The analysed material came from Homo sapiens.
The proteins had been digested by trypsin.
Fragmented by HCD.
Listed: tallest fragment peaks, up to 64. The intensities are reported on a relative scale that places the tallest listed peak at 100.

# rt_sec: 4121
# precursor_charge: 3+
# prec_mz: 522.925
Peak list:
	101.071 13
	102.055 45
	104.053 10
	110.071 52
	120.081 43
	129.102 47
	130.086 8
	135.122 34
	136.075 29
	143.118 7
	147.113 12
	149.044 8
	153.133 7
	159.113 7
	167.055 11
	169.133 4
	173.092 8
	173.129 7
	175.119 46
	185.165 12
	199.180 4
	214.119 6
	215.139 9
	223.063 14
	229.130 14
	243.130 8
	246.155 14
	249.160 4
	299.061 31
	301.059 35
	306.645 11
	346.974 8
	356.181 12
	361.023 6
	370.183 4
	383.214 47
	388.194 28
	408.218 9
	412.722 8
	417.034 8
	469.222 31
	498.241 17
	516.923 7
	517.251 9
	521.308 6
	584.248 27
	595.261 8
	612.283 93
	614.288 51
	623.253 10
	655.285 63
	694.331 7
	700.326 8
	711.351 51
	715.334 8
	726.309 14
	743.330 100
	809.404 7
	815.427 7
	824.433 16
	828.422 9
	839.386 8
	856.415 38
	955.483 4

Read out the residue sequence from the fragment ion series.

With a charge of 3+, the precursor at m/z 522.925 amounts to 1565.753 Da as a neutral molecule.

y ladder, starting at 19.018 for water plus a proton, read from the C-terminus:
y1 175.119: +156.101 = R
y2 246.155: +71.036 = A
y3 383.214: +137.059 = H
y4 498.241: +115.027 = D
y5 612.283: +114.042 = N
y6 711.351: +99.068 = V
y7 824.433: +113.082 = L/I
The whole peptide (MH+) lies 742.33 above the last y ion, matching a gap of unknown composition

The b-ion series, read from the N-terminus, with a start of 1.007 (one proton):
b ion 388.194: +387.187 = a gap of unknown composition
b ion 614.288: +226.094 = maybe E + P; order not shown
b ion 743.330: +129.042 = E
b ion 856.415: +113.085 = L/I
b ion 955.483: +99.068 = V

Sequence with mass gaps: [gap 387.187][gap 226.094]ELVNDHAR. Leu and Ile weigh the same, so both are written L.

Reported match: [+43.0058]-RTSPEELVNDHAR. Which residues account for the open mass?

[+43.0058]-RTS accounts for the 387.187 gap (calc. 387.187).
PE accounts for the 226.094 gap (calc. 226.095).
The whole peptide comes to 1565.755 Da, against 1565.753 measured.

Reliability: 0.99
Peak labels: y1 at 175.12, y2 at 246.16, y3 at 383.21, y4 at 498.24, y5 at 612.28, y5^2+ at 306.65, y6 at 711.35, y6^2+ at 356.18, y7 at 824.43, y7^2+ at 412.72, b3 at 388.19, b4^2+ at 243.13, b5 at 614.29, b6 at 743.33, b7 at 856.42, b8 at 955.48, y2-NH3 at 229.13, y5-NH3 at 595.26, y6-NH3 at 694.33, b3-H2O at 370.18, b6-NH3 at 726.31, b7-NH3 at 839.39, a6 at 715.33, a7 at 828.42, prec-H2O^3+ at 516.92, prec-NH3^3+ at 517.25, int. VN at 214.12, imm(E) at 102.06, imm(H) at 110.07